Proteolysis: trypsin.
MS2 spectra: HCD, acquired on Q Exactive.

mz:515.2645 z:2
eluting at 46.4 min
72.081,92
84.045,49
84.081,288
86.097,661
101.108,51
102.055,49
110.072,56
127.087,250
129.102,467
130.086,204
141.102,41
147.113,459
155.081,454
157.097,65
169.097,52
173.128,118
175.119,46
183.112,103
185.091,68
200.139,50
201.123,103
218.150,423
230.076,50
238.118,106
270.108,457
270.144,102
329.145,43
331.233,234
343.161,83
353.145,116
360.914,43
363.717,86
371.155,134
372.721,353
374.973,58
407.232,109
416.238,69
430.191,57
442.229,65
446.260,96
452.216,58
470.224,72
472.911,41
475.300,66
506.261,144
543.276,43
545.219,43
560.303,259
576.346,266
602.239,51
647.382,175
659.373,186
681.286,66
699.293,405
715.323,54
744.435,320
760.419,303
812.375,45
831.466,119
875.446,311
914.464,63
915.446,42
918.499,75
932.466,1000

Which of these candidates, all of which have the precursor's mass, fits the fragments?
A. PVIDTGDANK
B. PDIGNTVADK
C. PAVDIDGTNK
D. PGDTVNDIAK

Answer: D
Ion matches (b and y): 2 for A, 2 for B, 3 for C and 15 for D.

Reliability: 0.99
Ion assignments:
m/z 932.466: y9
m/z 86.097: immonium L/I
m/z 129.102: y1-H2O
m/z 147.113: y1
m/z 270.108: b3
m/z 155.081: b2
m/z 218.150: y2
m/z 699.293: b7
m/z 875.446: y8
m/z 760.419: y7
m/z 84.081: immonium K-NH3
m/z 560.303: y5
m/z 127.087: a2
m/z 331.233: y3
m/z 130.086: y1-NH3
m/z 659.373: y6
m/z 506.261: p-H2O++
m/z 371.155: b4
m/z 353.145: b4-H2O
m/z 201.123: y2-NH3
m/z 446.260: y4
m/z 72.081: immonium V
m/z 343.161: a4
m/z 470.224: b5
m/z 681.286: b7-H2O
m/z 442.229: a5
m/z 914.464: y9-H2O
m/z 452.216: b5-H2O
m/z 430.191: internal DTVN
m/z 101.108: immonium K
m/z 230.076: internal ND
m/z 200.139: y2-H2O
m/z 812.375: b8
m/z 329.145: internal VND
m/z 543.276: y5-NH3
m/z 915.446: y9-NH3